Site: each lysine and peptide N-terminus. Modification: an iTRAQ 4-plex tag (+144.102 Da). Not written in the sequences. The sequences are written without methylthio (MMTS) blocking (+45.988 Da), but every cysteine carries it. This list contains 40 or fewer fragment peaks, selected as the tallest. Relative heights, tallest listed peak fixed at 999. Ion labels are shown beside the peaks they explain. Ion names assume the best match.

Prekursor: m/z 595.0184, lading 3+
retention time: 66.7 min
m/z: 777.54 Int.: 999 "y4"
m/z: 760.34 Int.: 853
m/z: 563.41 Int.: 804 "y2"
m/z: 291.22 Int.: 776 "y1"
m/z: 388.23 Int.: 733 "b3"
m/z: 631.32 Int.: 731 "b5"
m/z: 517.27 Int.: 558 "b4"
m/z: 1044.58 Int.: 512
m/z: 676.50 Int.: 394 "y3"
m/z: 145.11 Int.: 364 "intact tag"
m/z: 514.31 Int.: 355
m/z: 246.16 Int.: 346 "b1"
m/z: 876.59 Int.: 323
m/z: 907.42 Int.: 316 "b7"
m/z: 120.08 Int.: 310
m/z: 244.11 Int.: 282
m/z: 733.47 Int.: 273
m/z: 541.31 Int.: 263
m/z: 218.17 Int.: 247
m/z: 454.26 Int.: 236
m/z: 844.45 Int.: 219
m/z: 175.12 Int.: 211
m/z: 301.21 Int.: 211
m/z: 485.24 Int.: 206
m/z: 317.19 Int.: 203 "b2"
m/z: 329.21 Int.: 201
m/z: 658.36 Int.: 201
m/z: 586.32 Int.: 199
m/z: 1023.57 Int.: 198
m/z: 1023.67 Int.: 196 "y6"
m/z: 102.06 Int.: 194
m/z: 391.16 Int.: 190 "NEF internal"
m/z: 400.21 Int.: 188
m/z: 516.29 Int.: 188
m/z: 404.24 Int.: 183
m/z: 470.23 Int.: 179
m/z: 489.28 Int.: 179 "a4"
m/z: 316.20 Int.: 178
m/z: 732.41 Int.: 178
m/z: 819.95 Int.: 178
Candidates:
#1 TAAENEFVTLKK (0.99)
Molecular formula: C72[13C]9H135N18[15N]3O23; Precursor error: +4.5 ppm; Matched intensity: 50%; Bonds covered: 11 of 11; Neutral mass: 1782.033 Da; Order not fixed by the main ion series: none

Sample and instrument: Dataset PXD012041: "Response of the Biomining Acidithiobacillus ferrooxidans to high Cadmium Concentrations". Origin (species): Acidithiobacillus ferrooxidans ATCC 53993. Experimental condition: strain: ATCC 53993; material: cells; itraq mix: control (114), adapted to 100 mM CdSO4 (115), 60 min shock in 75 mM CdSO4 (116). The digestion used trypsin. Analysis was carried out on TripleTOF 5600.